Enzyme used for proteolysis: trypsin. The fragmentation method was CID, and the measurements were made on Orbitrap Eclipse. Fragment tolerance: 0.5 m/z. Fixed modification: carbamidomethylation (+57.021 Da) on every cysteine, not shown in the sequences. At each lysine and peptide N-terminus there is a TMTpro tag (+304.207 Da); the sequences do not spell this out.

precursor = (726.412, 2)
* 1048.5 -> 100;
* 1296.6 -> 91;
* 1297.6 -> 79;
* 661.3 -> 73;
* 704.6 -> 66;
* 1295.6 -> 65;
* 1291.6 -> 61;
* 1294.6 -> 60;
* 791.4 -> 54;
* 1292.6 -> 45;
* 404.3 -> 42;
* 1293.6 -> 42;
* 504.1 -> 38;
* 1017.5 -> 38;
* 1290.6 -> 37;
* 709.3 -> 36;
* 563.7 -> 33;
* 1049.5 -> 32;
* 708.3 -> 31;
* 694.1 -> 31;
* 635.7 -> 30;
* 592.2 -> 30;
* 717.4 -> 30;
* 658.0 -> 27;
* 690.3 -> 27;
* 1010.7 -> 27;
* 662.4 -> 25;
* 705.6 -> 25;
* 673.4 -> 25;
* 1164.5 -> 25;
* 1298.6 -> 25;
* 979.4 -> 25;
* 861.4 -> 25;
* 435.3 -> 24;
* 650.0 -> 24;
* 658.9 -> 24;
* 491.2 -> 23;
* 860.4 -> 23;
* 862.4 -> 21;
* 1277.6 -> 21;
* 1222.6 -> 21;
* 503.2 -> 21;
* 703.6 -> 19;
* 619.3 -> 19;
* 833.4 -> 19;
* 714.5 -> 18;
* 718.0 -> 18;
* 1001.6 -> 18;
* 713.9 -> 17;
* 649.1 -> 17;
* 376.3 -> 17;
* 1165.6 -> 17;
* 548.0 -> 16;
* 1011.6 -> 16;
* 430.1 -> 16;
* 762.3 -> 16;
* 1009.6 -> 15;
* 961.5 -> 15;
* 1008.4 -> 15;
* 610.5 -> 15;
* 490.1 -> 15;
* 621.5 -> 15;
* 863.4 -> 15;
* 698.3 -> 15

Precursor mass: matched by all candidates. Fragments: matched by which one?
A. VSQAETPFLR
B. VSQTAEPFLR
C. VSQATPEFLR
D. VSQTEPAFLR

Answer: C
Matched b and y ions stand at 12 for A, 12 for B, 14 for C and 10 for D.

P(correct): 99%
Fragment ions: y3 (435.3); y5 (661.3); y6 (762.3); y7 (833.4); y8 (961.5); y9 (1048.5); b1 (404.3); b2 (491.2); b3 (619.3); b4 (690.3); b5 (791.4); b7 (1017.5); b8 (1164.5); b9 (1277.6); a1 (376.3); parent-H2O 2+ (717.4); y9 iso1 (1049.5); b8 iso1 (1165.6)